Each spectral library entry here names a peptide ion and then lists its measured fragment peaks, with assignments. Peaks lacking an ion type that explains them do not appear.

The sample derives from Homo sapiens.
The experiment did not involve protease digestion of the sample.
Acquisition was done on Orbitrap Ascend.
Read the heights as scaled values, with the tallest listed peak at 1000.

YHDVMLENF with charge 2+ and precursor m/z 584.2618
120.081/1000 = immonium F, 136.076/386 = immonium Y, 166.087/378 = y1, 263.103/157 = y2-NH3, 280.129/125 = y2, 301.131/210 = b2,
416.156/159 = b3, 515.226/195 = b4, 575.746/456 = prec-NH3++, 646.266/765 = b5, 759.354/460 = b6, 888.393/360 = b7,
1002.430/189 = b8
Match probability: 0.99

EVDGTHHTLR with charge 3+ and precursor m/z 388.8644
110.071/353 = immonium H, 175.119/293 = y1, 201.124/196 = a2, 211.108/80 = b2-H2O, 239.114/121 = TH internal, 254.654/70 = y4-H2O++,
263.659/74 = y4++, 275.125/100 = HH internal, 323.183/115 = y5-H2O++, 402.217/112 = y7-H2O++, 526.310/968 = y4, 663.370/863 = y5,
821.437/943 = y7, 918.456/383 = y8-H2O, 936.465/1000 = y8
Match probability: 0.99

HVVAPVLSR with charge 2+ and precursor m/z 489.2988
110.071/148 = immonium H, 175.119/42 = y1, 209.140/386 = a2, 237.135/290 = b2, 318.192/63 = b3-H2O, 336.204/40 = b3,
571.356/110 = y5, 642.394/182 = y6, 741.463/1000 = y7, 840.531/289 = y8
Match probability: 0.99